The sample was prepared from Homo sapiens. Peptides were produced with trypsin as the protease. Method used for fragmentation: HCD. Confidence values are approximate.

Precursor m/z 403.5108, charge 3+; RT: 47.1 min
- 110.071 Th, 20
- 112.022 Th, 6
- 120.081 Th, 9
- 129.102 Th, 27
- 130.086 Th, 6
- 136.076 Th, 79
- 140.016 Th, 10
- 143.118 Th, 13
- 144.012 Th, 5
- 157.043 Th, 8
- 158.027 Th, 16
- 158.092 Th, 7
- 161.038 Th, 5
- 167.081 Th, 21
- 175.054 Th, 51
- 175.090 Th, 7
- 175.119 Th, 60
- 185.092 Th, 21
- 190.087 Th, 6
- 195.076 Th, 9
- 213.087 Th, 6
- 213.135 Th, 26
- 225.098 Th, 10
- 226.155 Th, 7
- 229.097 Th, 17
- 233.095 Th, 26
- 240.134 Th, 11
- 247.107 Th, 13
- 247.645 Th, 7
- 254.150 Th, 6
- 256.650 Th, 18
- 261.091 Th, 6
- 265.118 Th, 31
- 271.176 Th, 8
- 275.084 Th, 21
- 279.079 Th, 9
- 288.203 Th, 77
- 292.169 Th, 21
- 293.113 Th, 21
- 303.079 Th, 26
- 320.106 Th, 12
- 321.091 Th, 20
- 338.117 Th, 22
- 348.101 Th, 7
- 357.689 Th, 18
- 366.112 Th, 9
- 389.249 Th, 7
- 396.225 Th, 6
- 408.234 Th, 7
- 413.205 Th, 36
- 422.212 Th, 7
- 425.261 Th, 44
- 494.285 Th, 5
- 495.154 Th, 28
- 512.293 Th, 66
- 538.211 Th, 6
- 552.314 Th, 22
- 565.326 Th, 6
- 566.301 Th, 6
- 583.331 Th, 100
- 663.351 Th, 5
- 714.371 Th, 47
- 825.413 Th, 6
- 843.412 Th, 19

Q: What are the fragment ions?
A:
m/z 110.07: H immonium
m/z 136.08: Y immonium
m/z 158.09: y(1)-NH3
m/z 175.05: a(1)
m/z 175.12: y(1)
m/z 213.14: y(3)^2
m/z 225.10: SH internal
m/z 233.10: EM-CO internal
m/z 247.65: y(4)-H2O^2
m/z 256.65: y(4)^2
m/z 261.09: EM internal
m/z 265.12: YE-CO internal
m/z 271.18: y(2)-NH3
m/z 288.20: y(2)
m/z 292.17: y(5)^2
m/z 293.11: YE internal
m/z 338.12: a(2)
m/z 348.10: b(2)-H2O
m/z 357.69: y(6)^2
m/z 366.11: b(2)
m/z 408.23: y(3)-NH3
m/z 413.21: y(7)-H2O^2
m/z 422.21: y(7)^2
m/z 425.26: y(3)
m/z 494.29: y(4)-H2O
m/z 495.15: b(3)
m/z 512.29: y(4)
m/z 565.33: y(5)-H2O
m/z 566.30: y(5)-NH3
m/z 583.33: y(5)
m/z 714.37: y(6)
m/z 843.41: y(7)

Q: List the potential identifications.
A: (+42.01)-C(+57.02)YEMASHLR
Conf.: very strong

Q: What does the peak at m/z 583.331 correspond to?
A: m/z 583.331 is assigned as y(5), that is, the last 5 residues (ASHLR), charge 1+.

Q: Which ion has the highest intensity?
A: You are looking at y(5) at m/z 583.331, which corresponds to the last 5 residues (ASHLR), charge 1+.

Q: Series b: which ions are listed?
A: b2 and b3.